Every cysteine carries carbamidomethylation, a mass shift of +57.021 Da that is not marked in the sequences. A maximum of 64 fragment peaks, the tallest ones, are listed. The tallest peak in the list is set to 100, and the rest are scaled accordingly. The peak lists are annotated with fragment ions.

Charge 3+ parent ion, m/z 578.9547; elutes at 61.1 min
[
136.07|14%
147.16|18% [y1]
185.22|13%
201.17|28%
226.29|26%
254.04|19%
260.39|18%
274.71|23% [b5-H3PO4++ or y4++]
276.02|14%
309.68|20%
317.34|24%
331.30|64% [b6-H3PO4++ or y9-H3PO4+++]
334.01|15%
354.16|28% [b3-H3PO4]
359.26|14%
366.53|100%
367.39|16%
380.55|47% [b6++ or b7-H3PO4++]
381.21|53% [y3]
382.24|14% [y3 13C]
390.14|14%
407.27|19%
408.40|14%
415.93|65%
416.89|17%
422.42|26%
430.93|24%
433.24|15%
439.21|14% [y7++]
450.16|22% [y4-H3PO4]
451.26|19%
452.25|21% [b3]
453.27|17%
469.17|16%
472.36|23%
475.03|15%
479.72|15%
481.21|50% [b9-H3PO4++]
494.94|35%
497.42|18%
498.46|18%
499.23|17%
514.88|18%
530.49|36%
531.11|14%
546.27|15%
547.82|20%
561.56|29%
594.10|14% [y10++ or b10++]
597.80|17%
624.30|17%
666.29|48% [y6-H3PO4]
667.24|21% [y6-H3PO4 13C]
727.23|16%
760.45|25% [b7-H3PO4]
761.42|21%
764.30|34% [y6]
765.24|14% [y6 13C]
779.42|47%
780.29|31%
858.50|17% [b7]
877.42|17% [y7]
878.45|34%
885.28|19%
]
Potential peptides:
1) RKS(ph)PPLVISES(ph)PHK | 0.95
Molecular formula: C70H121N21O26P2
Calculated monoisotopic mass: 1733.8267 Da
Mass error: +9.0 ppm
Matched intensity: 34%
Bonds covered: 5 of 13
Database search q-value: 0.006
From protein: CCR4-NOT transcriptional complex subunit CAF120 (CAF120, P53836)
Position in protein: 508-521
Taxon: Saccharomyces cerevisiae
Precursor neutral mass: 1733.842 Da
Residues the ladder does not order: R1-S3, P4-V7, S9-S11, P12-H13

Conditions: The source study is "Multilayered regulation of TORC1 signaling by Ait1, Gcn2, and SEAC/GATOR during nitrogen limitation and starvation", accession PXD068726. The sample material stems from Saccharomyces cerevisiae. The protein sample was treated with trypsin for digestion. Which instrument? Orbitrap Fusion Lumos. Fragments were measured at unit resolution, so match them within 0.5 m/z.